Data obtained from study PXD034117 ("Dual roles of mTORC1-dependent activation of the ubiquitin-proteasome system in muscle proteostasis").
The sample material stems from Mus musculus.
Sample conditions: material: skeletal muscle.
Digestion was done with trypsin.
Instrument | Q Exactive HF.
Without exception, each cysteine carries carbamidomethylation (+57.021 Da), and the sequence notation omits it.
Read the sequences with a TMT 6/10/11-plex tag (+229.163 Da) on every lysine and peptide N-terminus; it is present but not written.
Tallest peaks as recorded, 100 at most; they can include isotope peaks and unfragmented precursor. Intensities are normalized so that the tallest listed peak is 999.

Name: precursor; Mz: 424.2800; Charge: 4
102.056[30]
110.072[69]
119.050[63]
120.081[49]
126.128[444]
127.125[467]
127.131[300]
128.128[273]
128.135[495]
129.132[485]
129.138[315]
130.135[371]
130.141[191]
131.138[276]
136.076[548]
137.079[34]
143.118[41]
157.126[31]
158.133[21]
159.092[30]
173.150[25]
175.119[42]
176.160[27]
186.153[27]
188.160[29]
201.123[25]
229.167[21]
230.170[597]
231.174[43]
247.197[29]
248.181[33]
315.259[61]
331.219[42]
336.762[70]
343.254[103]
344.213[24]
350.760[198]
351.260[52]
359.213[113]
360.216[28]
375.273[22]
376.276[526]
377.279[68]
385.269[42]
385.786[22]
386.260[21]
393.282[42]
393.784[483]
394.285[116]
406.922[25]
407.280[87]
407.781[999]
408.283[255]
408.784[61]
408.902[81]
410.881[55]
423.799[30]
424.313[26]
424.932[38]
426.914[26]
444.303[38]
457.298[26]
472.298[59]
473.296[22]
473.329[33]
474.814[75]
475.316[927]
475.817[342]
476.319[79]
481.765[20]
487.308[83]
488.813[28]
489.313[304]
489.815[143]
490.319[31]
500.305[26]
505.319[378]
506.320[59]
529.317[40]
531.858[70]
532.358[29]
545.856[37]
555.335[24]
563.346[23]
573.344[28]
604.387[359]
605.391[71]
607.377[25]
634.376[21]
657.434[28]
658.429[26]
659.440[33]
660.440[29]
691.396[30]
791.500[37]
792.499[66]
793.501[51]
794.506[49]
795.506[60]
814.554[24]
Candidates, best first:
1. IKNYIVEK (confidence 90%)
Calculated monoisotopic mass: 1693.0747 Da; Precursor mass error: +9.6 ppm; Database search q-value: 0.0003
Peaks accounted for:
  102.056 imm(E)
  126.128 reporter ion
  127.125 reporter ion
  127.131 reporter ion
  128.128 reporter ion
  128.135 reporter ion
  129.132 reporter ion
  129.138 reporter ion
  130.135 reporter ion
  130.141 reporter ion
  131.138 reporter ion
  136.076 imm(Y)
  137.079 imm(Y) M+1
  230.170 intact tag
  231.174 intact tag M+1
  315.259 a1
  343.254 b1
  350.760 b2^2
  351.260 b2^2 M+1
  376.276 y1
  377.279 y1 M+1
  407.781 b3^2
  408.283 b3^2 M+1
  408.784 b3^2 M+2
  487.308 y2-H2O
  489.313 b4^2
  489.815 b4^2 M+1
  490.319 b4^2 M+2
  505.319 y2
  506.320 y2 M+1
  545.856 b5^2
  604.387 y3
  605.391 y3 M+1
  814.554 b3